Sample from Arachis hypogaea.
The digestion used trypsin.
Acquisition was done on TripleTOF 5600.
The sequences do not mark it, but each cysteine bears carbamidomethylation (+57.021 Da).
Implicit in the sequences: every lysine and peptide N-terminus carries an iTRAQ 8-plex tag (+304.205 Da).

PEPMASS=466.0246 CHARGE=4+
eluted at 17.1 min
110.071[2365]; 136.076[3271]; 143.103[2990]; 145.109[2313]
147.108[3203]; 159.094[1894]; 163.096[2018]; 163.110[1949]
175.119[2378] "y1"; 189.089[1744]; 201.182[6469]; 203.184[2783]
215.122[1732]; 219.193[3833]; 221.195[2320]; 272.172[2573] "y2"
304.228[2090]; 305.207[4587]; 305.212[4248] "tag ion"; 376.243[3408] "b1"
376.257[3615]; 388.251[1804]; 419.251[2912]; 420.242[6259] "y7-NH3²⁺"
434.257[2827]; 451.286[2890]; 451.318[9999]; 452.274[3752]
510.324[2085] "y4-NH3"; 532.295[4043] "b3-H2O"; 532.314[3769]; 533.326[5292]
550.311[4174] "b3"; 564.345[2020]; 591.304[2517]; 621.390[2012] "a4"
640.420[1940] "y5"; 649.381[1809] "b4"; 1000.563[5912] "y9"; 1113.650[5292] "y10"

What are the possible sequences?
{"ASSVVISGTDIVRPR": "99%"}